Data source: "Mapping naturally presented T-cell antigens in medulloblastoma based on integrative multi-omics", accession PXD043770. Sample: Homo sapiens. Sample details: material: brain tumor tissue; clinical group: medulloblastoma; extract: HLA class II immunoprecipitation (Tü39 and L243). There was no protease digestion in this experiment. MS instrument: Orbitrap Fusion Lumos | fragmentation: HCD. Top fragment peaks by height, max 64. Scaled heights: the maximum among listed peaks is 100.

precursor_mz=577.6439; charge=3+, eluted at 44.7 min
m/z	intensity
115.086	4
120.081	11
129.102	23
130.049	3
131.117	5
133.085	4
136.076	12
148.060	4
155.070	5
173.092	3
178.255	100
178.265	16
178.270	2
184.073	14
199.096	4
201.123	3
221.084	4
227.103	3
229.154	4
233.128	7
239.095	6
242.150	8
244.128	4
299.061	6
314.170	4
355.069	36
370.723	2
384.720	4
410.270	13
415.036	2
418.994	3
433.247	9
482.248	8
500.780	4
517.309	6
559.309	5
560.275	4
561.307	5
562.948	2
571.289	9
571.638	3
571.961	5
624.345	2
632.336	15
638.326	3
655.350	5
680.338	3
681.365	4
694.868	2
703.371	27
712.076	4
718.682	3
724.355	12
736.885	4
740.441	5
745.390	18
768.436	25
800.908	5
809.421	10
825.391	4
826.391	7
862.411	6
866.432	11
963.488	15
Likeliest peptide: LQQRLEPYADQLRT
Conf.: 98%
Molecular formula: C75H123N23O24
Precursor error: -0.7 ppm
Residues whose order the peaks leave open: R4-E6, Q11-T14
What each peak is: 517.309 y4; 632.336 y5; 703.371 y6; 866.432 y7; 963.488 y8; 482.248 y8++; 681.365 y11++; 745.390 y12++; 809.421 y13++; 242.150 b2; 768.436 b6; 384.720 b6++; 433.247 b7++; 736.885 y12-NH3++; 800.908 y13-NH3++; 740.441 a6; 571.638 precursor-H2O+++; 136.076 immonium Y